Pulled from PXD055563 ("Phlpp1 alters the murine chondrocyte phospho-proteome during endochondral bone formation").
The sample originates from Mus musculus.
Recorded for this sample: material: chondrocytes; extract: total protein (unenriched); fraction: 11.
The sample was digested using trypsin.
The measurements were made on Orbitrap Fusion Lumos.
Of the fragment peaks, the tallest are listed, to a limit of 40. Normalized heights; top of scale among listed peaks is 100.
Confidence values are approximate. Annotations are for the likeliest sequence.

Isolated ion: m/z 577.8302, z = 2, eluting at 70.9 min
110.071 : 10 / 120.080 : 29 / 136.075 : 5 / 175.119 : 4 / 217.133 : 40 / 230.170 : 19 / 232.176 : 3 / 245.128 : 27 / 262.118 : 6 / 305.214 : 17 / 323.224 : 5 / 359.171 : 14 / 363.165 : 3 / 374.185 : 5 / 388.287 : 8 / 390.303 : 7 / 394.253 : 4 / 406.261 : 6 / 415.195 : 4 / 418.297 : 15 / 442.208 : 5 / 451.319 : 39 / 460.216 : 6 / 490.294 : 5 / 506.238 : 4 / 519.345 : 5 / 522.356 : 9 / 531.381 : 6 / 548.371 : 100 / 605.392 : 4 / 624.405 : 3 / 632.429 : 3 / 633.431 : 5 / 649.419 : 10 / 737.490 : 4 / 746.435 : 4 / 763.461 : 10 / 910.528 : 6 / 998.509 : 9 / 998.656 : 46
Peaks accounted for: 451.319: y1 +K[TMTpro], 548.371: y2 +P, 649.419: y3 +T, 763.461: y4 +N, 910.528: y5 +F, 245.128: b2 +FP, 506.238: b4 +FN, 746.435: y4-NH3, 374.185: b3-H2O, 217.133: a2, 262.118: internal-FN, 359.171: internal-PFN, 363.165: internal-FNT, 460.216: internal-PFNT, 120.080: imm F, 305.214: cleaved tag
ID: FPFNTPK[TMTpro], 0.99
Modified residues: a TMTpro tag on K7; Formula: C50[13C]7H84N10[15N]2O13; Error: +0.2 ppm; Explained intensity: 62%; Bond coverage: 5 of 6; Protein match: Asparagine synthetase [glutamine-hydrolyzing] (Asns, Q61024); Residues: 505-511; Protein's organism: Mus musculus; Neutral mass: 1153.646 Da; Residues the ladder does not order: F1-P2